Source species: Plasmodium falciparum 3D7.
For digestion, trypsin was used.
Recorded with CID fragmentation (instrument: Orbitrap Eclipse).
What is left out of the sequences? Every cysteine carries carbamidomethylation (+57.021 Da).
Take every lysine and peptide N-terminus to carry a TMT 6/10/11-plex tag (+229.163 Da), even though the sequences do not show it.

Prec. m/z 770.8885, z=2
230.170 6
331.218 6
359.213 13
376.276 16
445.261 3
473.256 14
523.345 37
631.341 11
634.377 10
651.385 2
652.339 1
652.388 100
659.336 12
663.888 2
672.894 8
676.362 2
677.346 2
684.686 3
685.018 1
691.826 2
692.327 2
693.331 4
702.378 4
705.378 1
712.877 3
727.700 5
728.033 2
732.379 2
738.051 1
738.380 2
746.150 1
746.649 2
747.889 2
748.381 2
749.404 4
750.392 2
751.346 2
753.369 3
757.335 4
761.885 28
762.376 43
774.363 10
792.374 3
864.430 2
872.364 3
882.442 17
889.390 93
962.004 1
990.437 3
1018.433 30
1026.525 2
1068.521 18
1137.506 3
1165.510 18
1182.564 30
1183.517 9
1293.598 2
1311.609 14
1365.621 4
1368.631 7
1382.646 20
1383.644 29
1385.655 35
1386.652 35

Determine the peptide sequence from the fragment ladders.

The precursor, m/z 770.8885 with charge state 2+, has neutral mass 1539.762 Da.

Starting from water plus a proton (19.018), the y series reads from the C-terminus:
y1 376.276: +357.258 = K(+229.16)
y2 523.345: +147.069 = F
y3 652.388: +129.043 = E
y5 882.442: +230.054 = a mass that would fit D + D
y6 1068.521: +186.079 = W
y7 1182.564: +114.043 = N
Last y ion to MH+: 358.21 = E with the terminal +229.16

b-ion series, N-terminus onward, starting at 1.007 (a proton):
b1 359.213: +358.206 = E with the terminal +229.16
b2 473.256: +114.043 = N
b3 659.336: +186.080 = W
b4 774.363: +115.027 = D
b5 889.390: +115.027 = D
b6 1018.433: +129.043 = E
b7 1165.510: +147.077 = F
MH+ minus water minus the last b ion: 357.25 = K(+229.16)

Matched peptide: ENWDDEFK. Calculated mass: 1539.761 Da.

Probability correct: 0.99
Labelled peaks: y1 +K = 376.28 | y2 +F = 523.35 | y3 +E = 652.39 | y5 +DD = 882.44 | y6 +W = 1068.52 | y7 +N = 1182.56 | b1 +E = 359.21 | b2 +N = 473.26 | b3 +W = 659.34 | b4 +D = 774.36 | b5 +D = 889.39 | b6 +E = 1018.43 | b7 +F = 1165.51 | y3-H2O = 634.38 | y4-H2O = 749.40 | y4-NH3 = 750.39 | y5-H2O = 864.43 | b4-NH3 = 757.34 | b5-NH3 = 872.36 | a1 = 331.22 | a2 = 445.26 | a3 = 631.34 | a6 = 990.44 | a7 = 1137.51 | p-H2O++ = 761.89 | p-NH3++ = 762.38 | whole tag = 230.17